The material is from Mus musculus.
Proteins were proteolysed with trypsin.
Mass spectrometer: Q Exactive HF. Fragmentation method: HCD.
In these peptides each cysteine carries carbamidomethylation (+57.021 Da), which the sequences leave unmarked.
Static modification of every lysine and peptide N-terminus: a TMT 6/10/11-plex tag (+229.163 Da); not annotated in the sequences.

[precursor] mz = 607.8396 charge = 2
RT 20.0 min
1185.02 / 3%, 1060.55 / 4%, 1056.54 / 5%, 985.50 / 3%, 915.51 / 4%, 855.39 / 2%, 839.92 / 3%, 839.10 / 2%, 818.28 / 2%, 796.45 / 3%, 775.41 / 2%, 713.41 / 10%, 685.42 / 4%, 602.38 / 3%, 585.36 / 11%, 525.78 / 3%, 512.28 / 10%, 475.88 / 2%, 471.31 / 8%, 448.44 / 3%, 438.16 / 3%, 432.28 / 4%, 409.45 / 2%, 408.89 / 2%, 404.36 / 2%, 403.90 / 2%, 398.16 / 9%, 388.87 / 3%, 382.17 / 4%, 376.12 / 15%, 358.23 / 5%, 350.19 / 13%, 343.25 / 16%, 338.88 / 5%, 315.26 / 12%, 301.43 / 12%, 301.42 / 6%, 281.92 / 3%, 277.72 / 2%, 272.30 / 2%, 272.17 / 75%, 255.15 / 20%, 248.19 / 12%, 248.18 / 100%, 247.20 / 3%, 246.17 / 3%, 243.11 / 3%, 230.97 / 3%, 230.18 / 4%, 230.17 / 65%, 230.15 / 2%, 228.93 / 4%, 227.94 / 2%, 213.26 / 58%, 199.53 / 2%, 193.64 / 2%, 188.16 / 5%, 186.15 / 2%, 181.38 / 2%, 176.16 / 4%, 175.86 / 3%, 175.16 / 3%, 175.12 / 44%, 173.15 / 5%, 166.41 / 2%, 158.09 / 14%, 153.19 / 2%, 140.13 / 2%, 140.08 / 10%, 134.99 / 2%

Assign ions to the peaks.
175.12,y1 +R
272.17,y2 +P
343.25,b1 +L
471.31,b2 +Q
585.36,b3 +N
713.41,b4 +Q
158.09,y1-NH3
255.15,y2-NH3
855.39,y7-NH3
796.45,b5-H2O
315.26,a1
685.42,a4
230.17,whole tag

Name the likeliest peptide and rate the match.
LQNQTEPR (probable, 95%)

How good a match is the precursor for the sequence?
The m/z calculates to 607.8382, so the error is +2.4 ppm.

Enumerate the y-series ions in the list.
y1 and y2.

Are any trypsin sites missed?
It has none.